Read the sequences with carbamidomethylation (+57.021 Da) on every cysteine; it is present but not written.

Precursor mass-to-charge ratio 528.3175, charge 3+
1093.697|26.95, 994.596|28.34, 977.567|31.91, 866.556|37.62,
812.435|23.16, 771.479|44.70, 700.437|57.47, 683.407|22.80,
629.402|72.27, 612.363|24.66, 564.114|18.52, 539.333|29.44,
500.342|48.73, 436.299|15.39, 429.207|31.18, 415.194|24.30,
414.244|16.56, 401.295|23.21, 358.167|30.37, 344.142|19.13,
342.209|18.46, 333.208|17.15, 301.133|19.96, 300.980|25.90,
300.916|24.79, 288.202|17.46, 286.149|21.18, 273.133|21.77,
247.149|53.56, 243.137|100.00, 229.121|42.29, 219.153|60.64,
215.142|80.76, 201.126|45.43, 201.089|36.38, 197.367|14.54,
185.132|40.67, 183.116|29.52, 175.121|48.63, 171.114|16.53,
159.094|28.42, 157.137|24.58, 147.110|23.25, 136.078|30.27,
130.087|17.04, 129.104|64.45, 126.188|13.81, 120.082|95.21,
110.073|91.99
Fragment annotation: 175.121 (y1), 288.202 (y2), 629.402 (y5), 700.437 (y6), 771.479 (y7), 612.363 (b6), 683.407 (b7), 812.435 (b8), 342.209 (y6-NH3²⁺), 436.299 (b4-H2O)
Peptide: QVLLSAAEAAEVILR
Match confidence: secure, 99%
Chemical formula: C70H123N19O22 | Share of listed intensity explained: 20%

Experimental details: The origin of the sample is Homo sapiens. Experimental condition: strain: HK-2; material: cells. Enzymatic digestion was performed using trypsin. Acquisition details: instrument Q Exactive, fragmentation HCD.